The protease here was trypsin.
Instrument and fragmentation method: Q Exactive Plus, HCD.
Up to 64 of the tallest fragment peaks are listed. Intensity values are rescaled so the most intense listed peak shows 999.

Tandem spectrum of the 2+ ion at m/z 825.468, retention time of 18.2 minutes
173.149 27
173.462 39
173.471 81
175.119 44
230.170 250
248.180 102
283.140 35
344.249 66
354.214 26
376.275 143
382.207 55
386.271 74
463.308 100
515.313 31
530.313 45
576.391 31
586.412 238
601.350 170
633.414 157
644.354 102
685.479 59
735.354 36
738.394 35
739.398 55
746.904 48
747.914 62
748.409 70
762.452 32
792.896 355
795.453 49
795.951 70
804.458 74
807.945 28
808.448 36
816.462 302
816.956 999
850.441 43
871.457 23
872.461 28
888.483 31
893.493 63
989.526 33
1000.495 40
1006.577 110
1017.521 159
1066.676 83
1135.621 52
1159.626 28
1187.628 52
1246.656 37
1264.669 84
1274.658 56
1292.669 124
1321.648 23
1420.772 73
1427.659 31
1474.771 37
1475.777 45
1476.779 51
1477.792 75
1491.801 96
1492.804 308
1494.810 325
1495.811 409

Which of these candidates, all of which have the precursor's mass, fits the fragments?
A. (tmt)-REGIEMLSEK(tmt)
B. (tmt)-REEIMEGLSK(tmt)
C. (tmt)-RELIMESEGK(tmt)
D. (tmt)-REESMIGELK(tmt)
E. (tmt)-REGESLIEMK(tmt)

B = (tmt)-REEIMEGLSK(tmt).

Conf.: 99%
Peak assignments: y1 = 376.28, y2 = 463.31, y3 = 576.39, y4 = 633.41, y5 = 762.45, y6 = 893.49, y7 = 1006.58, y8 = 1135.62, y9 = 1264.67, b1 = 386.27, b2 = 515.31, b3 = 644.35, b5 = 888.48, b6 = 1017.52, b8 = 1187.63, b9 = 1274.66, y9-H2O = 1246.66, b5-NH3 = 871.46, b6-NH3 = 1000.50, a6 = 989.53, a8 = 1159.63, prec-H2O 2+ = 816.46, prec-NH3 2+ = 816.96, cleaved tag = 230.17